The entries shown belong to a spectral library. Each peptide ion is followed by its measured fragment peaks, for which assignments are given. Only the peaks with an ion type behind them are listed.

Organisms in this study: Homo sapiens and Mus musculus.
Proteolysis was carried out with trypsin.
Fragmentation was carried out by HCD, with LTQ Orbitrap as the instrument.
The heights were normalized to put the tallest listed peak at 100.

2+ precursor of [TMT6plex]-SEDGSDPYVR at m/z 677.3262
136.08 8 immonium Y
158.09 7 y1-NH3+
175.12 34 y1+
230.17 17 cleaved tag
233.13 13 internal PY-CO
257.16 8 y2-NH3+
261.12 16 internal PY
274.19 3 y2+
289.21 3 a1+
317.20 5 b1+
360.19 4 internal PYV
418.25 3 a2+
420.22 4 y3-NH3+
446.24 6 b2+
517.28 12 y4-NH3+
534.30 100 y4+
561.27 19 b3+
618.29 4 b4+
687.31 3 b5-H2O+
705.32 7 b5+
793.38 5 y7+
802.34 5 b6-H2O+
820.35 49 b6+
P(correct): 0.99

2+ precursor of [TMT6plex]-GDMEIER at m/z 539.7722
112.09 7 immonium R-NH3
158.09 16 y1-NH3+
175.12 89 y1+
215.14 9 internal EI-CO
230.17 41 cleaved tag
243.13 8 internal EI
261.09 7 internal ME
287.13 11 y2-NH3+
287.19 5 b1+
304.16 5 y2+
402.22 40 b2+
417.24 20 y3+
505.26 6 a3+
533.26 26 b3+
634.31 28 a4+
662.30 100 b4+
677.33 44 y5+
747.39 11 a5+
775.38 19 b5+
904.42 9 b6+
P(correct): 0.99